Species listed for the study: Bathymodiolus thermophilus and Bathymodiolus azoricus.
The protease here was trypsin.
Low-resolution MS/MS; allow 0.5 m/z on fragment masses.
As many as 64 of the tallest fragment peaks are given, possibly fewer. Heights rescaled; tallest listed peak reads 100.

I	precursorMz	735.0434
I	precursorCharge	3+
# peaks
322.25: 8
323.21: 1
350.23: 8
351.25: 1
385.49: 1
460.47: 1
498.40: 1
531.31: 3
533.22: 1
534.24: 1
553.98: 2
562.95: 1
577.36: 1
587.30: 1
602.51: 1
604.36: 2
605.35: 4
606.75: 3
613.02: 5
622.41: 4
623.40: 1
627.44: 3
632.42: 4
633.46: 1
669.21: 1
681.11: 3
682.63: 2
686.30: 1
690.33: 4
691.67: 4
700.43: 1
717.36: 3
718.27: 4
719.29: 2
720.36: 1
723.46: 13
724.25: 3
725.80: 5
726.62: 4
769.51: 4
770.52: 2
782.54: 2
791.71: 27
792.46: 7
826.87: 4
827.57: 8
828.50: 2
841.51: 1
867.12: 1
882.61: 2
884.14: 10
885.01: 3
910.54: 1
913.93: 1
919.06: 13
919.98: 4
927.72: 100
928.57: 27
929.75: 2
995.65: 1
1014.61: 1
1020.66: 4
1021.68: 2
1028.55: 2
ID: YWSNAISQEELLHTAATLR, probability 99%
Formula: C98H151N27O31
Calculated monoisotopic mass: 2202.1069 Da
Precursor error: +0.7 ppm
Bonds covered: 9 of 18
Observed mass: 2202.108 Da
Explained peaks:
927.72: y17++
791.71: y14++
884.14: y16++
350.23: b2
322.25: a2
1020.66: y18++
622.41: b5
632.42: y6
769.51: y7
691.67: y12++
627.44: y11++
717.36: b6-H2O
882.61: y8
770.52: y7 M+1
351.25: b2 M+1
623.40: b5 M+1
633.46: y6 M+1